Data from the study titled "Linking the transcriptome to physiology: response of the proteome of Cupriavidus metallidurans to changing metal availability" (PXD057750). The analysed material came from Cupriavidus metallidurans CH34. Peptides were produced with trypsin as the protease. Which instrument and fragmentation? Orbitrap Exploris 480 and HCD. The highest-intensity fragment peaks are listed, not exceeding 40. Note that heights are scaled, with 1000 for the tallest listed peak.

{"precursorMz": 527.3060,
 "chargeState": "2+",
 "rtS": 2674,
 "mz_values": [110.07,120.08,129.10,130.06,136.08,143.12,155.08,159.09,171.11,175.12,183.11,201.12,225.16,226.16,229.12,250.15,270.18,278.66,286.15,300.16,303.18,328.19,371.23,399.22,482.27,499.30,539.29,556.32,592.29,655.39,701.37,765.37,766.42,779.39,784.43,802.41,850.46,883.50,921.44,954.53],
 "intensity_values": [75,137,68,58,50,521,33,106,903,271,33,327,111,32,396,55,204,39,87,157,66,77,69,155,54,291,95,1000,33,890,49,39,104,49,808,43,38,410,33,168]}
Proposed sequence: VAVEVGPVQR
Probability correct: 99%
Not ruled out: none
Elemental formula: C46H80N14O14; Calculated mass: 1052.5978 Da; Error: -0.4 ppm; Intensity explained: 88%; Cleavages seen: 8 of 9; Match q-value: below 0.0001; Protein: VOC domain-containing protein (Rmet_4030, Q1LG28); Position in protein: 98-107; Species: Cupriavidus metallidurans; Residues the ladder does not order: P7-V8
What each peak is: y5 556.32, b2 171.11, y6 655.39, y7 784.43, a2 143.12, y8 883.50, int. VE 229.12, int. VE-CO 201.12, y4 499.30, y1 175.12, b3 270.18, y9 954.53, int. AVE 300.16, b4 399.22, y7-H2O 766.42, y5-NH3 539.29, y2-NH3 286.15, int. VEV 328.19, a4 371.23, y2 303.18, y4-NH3 482.27, y5^2 278.66, int. GP 155.08